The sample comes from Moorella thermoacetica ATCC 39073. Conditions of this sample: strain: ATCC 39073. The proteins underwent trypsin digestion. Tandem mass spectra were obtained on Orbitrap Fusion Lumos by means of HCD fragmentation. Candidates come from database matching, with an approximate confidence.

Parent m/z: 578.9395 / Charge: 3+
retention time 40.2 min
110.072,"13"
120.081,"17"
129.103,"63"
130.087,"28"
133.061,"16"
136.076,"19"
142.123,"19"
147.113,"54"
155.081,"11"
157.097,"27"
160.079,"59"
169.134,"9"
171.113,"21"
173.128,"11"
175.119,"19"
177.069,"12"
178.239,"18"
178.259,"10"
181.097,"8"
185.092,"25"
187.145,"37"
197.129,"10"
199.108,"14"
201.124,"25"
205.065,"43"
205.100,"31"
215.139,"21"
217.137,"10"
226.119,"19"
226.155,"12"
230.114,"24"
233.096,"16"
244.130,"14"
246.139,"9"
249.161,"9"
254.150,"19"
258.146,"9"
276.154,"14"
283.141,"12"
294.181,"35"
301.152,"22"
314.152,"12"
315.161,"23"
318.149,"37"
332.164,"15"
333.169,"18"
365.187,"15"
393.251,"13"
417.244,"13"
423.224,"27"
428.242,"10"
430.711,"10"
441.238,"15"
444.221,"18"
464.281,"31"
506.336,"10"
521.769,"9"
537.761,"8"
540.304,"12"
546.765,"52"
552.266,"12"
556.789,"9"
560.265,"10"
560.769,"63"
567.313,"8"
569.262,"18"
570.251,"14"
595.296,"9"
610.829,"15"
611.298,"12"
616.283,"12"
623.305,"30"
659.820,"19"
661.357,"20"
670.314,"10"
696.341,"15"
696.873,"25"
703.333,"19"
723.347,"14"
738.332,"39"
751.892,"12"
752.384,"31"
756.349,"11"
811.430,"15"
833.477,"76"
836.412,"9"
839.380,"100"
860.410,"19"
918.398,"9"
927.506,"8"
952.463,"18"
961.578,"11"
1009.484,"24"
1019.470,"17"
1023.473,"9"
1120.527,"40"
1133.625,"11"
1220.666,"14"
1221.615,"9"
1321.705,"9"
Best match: MTPSPTPYHQMVSMK (prob. 99%)
Theoretical neutral mass: 1733.7939 Da | Matched intensity: 22% | Cleavages seen: 11 of 14 | Precursor neutral mass: 1733.797 Da | Specificity: one end was not made by the enzyme
Peaks accounted for:
147.113 y1
365.187 y3
595.296 y5
723.347 y6
860.410 y7
430.711 y7²⁺
1023.473 y8
1120.527 y9
560.769 y9²⁺
611.298 y10²⁺
659.820 y11²⁺
703.333 y12²⁺
233.096 b2
129.103 y1-H2O
130.087 y1-NH3
205.100 a2
110.072 immonium H
136.076 immonium Y